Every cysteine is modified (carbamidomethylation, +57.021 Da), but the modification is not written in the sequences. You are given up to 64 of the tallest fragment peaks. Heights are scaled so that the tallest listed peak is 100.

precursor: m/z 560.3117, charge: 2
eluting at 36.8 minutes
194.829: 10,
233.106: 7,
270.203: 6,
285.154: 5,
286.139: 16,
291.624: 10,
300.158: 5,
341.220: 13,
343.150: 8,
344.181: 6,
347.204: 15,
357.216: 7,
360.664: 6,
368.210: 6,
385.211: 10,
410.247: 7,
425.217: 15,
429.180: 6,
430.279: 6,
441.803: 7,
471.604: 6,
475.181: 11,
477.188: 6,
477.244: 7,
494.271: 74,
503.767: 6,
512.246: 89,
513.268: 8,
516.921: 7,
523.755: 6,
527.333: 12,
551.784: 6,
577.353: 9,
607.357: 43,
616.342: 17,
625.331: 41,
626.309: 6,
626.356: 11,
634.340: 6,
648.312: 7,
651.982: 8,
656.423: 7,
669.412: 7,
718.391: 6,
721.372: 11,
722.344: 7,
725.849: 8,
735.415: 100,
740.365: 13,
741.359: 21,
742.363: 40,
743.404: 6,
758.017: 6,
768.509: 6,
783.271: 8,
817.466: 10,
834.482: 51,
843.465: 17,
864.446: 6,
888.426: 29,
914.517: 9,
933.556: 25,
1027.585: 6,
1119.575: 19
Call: GEVVQLFATR
Match probability: 99%
Runners-up: -
Monoisotopic mass: 1118.6084 Da
Precursor error: +0.4 ppm
Matched intensity: 41%
Backbone bonds with an ion: 6 of 9
Source protein: TonB-dependent receptor (CCNA_01830, A0A0H3CAE7)
Location: 865-874
Stretches of unproven order: G1-E2, A8-R10
Ion assignments: b3 286.14, int VQL 341.22, y3 347.20, a4 357.22, y6++ 368.21, b4 385.21, y4-NH3 477.24, y4 494.27, b5 513.27, y5 607.36, b6 626.36, y6-NH3 718.39, y6 735.42, y7-NH3 817.47, y7 834.48, y8 933.56

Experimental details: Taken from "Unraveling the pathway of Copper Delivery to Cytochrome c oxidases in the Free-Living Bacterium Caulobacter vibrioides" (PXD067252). The sample was taken from Caulobacter vibrioides NA1000. Experimental condition: strain: NA1000; material: whole cells. The sample was digested using trypsin. Which instrument? timsTOF Pro.